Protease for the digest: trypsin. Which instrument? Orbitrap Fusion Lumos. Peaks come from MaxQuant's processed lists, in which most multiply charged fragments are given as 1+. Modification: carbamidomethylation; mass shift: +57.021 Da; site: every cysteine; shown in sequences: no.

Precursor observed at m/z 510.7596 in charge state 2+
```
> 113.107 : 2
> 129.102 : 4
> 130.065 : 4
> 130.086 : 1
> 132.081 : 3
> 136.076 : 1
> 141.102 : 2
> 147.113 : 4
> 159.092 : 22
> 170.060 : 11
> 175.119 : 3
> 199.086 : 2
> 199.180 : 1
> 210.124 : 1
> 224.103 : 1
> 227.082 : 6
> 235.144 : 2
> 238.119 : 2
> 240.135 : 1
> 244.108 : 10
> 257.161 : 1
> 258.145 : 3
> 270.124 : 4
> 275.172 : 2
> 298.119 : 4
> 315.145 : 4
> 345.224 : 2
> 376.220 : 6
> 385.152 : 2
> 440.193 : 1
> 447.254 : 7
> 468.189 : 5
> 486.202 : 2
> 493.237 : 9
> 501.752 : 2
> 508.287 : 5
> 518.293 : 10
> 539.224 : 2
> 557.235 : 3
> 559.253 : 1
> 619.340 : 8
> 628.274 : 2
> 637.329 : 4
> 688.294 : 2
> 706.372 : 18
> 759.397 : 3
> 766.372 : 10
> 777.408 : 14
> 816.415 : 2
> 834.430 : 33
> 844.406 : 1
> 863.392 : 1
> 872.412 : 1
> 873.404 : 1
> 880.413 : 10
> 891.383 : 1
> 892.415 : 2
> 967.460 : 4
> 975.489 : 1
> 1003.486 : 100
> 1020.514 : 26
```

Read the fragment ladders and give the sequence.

Precursor neutral mass is 1019.505 Da (m/z 510.7596, charge state 2+).

y series, reading in from the C-terminus, initial value water plus a proton (19.018):
y1 147.113: +128.095 = K
y2 275.172: +128.059 = Q
y3 376.220: +101.048 = T
y4 447.254: +71.034 = A
y5 518.293: +71.039 = A
y6 619.340: +101.047 = T
y7 706.372: +87.032 = S
y8 777.408: +71.036 = A
y9 834.430: +57.022 = G
From: last y ion; to: whole peptide (MH+); difference: 186.08 = W

b ladder from the N-terminus, baseline proton = 1.007:
b2 244.108: +243.101 = a gap that could be D + Q, or E + N, or G + W
b3 315.145: +71.037 = A

The spectrum is assigned to WGASTAATQK, calculated mass 1019.504 Da.

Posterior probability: 0.99
Peak assignments:
* 129.102 = y1-H2O
* 130.086 = y1-NH3
* 147.113 = y1
* 159.092 = imm(W)
* 244.108 = b2
* 257.161 = y2-H2O
* 258.145 = y2-NH3
* 275.172 = y2
* 315.145 = b3
* 376.220 = y3
* 447.254 = y4
* 501.752 = parent-H2O 2+
* 518.293 = y5
* 619.340 = y6
* 706.372 = y7
* 759.397 = y8-H2O
* 777.408 = y8
* 816.415 = y9-H2O
* 834.430 = y9
* 1020.514 = parent